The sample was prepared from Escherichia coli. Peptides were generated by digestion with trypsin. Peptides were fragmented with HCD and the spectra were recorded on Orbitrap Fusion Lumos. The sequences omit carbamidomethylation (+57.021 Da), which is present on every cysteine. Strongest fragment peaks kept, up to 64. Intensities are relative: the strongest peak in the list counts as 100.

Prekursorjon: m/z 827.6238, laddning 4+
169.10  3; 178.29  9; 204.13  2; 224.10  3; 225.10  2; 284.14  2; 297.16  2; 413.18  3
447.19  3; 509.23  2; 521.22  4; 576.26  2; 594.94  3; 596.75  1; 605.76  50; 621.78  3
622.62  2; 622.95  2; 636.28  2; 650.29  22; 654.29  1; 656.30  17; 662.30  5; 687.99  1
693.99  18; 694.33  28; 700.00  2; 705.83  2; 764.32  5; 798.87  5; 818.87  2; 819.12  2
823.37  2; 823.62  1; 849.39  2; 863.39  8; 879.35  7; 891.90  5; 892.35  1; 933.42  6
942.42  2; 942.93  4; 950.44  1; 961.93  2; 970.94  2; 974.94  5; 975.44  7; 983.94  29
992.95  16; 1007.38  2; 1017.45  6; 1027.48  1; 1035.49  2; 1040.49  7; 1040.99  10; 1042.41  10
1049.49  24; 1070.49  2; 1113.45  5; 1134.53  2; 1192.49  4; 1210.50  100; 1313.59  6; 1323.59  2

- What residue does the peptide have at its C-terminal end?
  Lysine, symbol K.

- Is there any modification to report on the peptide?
  No modifications to list.

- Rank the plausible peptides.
  HSWYKDEAPQAPWEGTTIPAYDGWSDDGK
Estimated probability: 99%

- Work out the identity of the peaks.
  169.10,int(AP)
204.13,y_2
225.10,b_2
284.14,int(PW)
297.16,int(APQ)
413.18,int(PWE)
447.19,int(PAYD)
509.23,b_8(2+)
521.22,y_5
594.94,b_15(3+)
596.75,y_11-H2O(2+)
605.76,y_11(2+)
621.78,b_10(2+)
662.30,y_12(2+)
700.00,b_18(3+)
705.83,b_12(2+)
764.32,y_7
798.87,b_13(2+)
823.37,parent-NH3(4+)
823.62,parent-NH3(4+)+i
863.39,b_14(2+)
879.35,y_8
891.90,b_15(2+)
933.42,b_16-H2O(2+)
942.42,b_16(2+)
942.93,b_16(2+)+i
983.94,b_17-H2O(2+)
992.95,b_17(2+)
1017.45,b_8
1040.49,b_18-H2O(2+)
1040.99,b_18-NH3(2+)
1042.41,y_9
1049.49,b_18(2+)
1113.45,y_10
1192.49,y_11-H2O
1210.50,y_11
1313.59,b_11
1323.59,y_12

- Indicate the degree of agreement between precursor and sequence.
  theoretical_mz=827.6205; error=+3.9 ppm.

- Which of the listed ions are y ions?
  y2, y5, y7, y8, y9, y10, y11 and y12.